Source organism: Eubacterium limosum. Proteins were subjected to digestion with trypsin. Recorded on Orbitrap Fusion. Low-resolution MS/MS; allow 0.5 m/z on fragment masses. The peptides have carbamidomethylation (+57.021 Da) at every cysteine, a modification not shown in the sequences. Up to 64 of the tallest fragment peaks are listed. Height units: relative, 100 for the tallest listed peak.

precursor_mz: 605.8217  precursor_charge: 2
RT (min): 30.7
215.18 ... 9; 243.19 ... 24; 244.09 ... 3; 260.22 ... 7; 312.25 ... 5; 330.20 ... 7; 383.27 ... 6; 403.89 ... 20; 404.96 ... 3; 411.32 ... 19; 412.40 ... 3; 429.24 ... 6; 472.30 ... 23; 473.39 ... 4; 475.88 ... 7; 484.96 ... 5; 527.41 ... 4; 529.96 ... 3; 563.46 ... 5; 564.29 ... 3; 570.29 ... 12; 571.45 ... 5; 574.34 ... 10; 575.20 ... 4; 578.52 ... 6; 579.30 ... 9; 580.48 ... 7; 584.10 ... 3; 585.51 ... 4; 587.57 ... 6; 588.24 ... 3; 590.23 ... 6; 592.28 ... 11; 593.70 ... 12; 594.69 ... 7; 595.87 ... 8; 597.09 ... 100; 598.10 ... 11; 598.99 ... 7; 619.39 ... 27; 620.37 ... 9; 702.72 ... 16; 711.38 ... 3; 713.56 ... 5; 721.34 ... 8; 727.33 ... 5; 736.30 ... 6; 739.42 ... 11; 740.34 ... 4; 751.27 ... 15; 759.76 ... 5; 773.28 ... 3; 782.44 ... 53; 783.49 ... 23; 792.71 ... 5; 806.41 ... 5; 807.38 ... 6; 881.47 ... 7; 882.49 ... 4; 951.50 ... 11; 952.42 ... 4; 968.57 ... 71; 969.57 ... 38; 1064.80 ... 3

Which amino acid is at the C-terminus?
That is lysine (K).

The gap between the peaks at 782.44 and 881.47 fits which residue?
Measured gap 99.03 versus residue mass 99.07: a match to valine (V).

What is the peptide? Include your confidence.
LESVYFPDLK - 0.99

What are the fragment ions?
215.18  a2
243.19  b2
260.22  y2
312.25  b3-H2O
330.20  b3
411.32  b4-H2O
412.40  b4-H2O+i
429.24  b4
472.30  y4
473.39  y4+i
574.34  b5-H2O
575.20  b5-H2O+i
592.28  b5
597.09  precursor-H2O(2+)
619.39  y5
620.37  y5+i
711.38  a6
721.34  b6-H2O
739.42  b6
740.34  b6+i
782.44  y6
783.49  y6+i
881.47  y7
882.49  y7+i
951.50  b8
952.42  b8+i
968.57  y8
969.57  y8+i

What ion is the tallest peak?
m/z: 597.09 | Ion: precursor-H2O(2+) | Description: the whole peptide after loss of water

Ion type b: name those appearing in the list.
b2, b3, b4, b5, b6 and b8.